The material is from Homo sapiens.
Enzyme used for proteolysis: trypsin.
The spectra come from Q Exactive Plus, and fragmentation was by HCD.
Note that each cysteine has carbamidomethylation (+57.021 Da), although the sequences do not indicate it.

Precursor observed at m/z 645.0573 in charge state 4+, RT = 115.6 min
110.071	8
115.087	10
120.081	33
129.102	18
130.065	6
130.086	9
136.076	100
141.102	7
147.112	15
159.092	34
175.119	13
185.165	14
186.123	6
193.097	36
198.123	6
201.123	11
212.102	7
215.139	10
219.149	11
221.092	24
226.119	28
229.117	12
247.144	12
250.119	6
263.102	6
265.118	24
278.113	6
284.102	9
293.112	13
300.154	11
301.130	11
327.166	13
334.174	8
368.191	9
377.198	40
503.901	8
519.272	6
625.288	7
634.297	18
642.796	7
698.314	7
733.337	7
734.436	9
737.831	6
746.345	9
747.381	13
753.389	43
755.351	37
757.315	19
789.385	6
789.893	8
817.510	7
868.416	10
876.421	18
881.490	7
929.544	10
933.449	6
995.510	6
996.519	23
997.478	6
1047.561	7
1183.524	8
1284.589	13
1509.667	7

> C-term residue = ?
Lysine, i.e. K.

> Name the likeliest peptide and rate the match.
GYIWNYGTLPQTWEDPHEKDK
Estimated confidence: firm, 99%

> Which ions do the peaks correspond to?
immonium H = 110.071, y(1)-H2O = 129.102, y(1)-NH3 = 130.086, immonium Y = 136.076, y(1) = 147.112, immonium W = 159.092, a(2) = 193.097, int. PQ-CO = 198.123, int. TL = 215.139, b(2) = 221.092, int. PQ = 226.119, int. NY-CO = 250.119, int. NY = 278.113, int. WN = 301.130, int. PQT = 327.166, b(3) = 334.174, y(6)-H2O++ = 368.191, y(6)++ = 377.198, y(12)+++ = 503.901, y(4) = 519.272, b(5) = 634.297, y(10)++ = 642.796, y(11)-NH3++ = 698.314, y(12)-H2O++ = 746.345, y(6) = 753.389, y(12)++ = 755.351, int. PQTWED = 757.315, y(7) = 868.416, y(9) = 1183.524, y(10) = 1284.589

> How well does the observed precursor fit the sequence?
The theoretical value, m/z 645.0566, yields a relative error of +1.1 ppm.

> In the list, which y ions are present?
y1, y4, y6, y7, y9, y10 and y12.

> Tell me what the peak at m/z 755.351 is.
Peak at m/z 755.351, assigned y(12)++: the last 12 residues (PQTWEDPHEKDK), charge 2+.

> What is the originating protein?
Inorganic pyrophosphatase 2, mitochondrial (PPA2, Q9H2U2), residues 137 to 157.